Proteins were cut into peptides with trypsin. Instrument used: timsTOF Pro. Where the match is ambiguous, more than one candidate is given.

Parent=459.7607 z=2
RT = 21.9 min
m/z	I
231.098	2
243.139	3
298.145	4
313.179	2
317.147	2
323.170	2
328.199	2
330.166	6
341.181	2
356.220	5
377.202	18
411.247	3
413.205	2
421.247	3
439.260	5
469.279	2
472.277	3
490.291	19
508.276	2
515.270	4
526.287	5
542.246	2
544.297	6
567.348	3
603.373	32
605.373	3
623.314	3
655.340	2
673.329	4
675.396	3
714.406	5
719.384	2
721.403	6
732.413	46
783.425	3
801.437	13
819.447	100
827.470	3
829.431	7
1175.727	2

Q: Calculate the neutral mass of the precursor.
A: 917.507 Da, i.e. (m/z − 1.00728) × 2.

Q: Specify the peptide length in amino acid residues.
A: A total of 8 residues.

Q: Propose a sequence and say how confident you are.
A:
- VSELLTEK (confidence 99%)

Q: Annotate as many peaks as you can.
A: 231.098 -> internal TE; 298.145 -> b3-H2O; 330.166 -> internal SEL; 356.220 -> internal ELL; 377.202 -> y3; 472.277 -> y4-H2O; 490.291 -> y4; 603.373 -> y5; 714.406 -> y6-H2O; 732.413 -> y6; 801.437 -> y7-H2O; 819.447 -> y7

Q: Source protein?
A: Phage shock protein C (PspC) family protein (SAMN05444388_103178, A0A1M5KR65), residues 52 to 59; number of other genes with the same peptide: 1.

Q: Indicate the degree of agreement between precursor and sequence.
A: The mass error is -0.1 ppm, as the calculated m/z is 459.7608.